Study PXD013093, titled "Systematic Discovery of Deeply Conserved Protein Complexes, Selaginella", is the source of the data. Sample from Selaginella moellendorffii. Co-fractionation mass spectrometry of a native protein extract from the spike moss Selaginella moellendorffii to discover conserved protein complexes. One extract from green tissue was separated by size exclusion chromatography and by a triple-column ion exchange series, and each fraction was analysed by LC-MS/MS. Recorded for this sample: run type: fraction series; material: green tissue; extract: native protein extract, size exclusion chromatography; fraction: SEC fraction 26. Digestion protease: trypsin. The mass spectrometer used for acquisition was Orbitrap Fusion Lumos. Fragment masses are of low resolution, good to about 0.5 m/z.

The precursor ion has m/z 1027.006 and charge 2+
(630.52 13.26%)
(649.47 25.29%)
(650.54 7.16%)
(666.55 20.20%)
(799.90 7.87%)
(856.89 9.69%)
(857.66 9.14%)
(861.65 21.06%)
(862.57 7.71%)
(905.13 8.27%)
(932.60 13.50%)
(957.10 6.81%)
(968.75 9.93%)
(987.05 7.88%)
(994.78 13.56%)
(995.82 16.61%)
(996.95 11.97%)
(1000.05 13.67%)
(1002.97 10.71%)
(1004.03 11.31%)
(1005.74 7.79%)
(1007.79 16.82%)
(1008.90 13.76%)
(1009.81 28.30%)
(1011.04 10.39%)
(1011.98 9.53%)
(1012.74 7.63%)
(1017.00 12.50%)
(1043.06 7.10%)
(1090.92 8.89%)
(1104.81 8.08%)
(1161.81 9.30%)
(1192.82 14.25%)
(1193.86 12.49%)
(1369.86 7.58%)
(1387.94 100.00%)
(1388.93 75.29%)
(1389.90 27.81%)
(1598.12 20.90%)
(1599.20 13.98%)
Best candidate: AAAQNPIPETQAPVDDM(ox)IR
Assignment confidence: probable
Molecular formula: C86H141N25O31S; Matched intensity: 44%; Protein: GRAM domain-containing protein (SELMODRAFT_109689, D8S6U6)
Annotated peaks:
1387.94,y12
649.47,b7-NH3
861.65,y7
1598.12,y14
666.55,b7
1192.82,b12
1599.20,y14 iso1
932.60,y8
1193.86,b12 iso1
856.89,y15++
1161.81,y10
1104.81,b11-NH3
862.57,y7 iso1
1369.86,y12-H2O
650.54,b7-NH3 iso1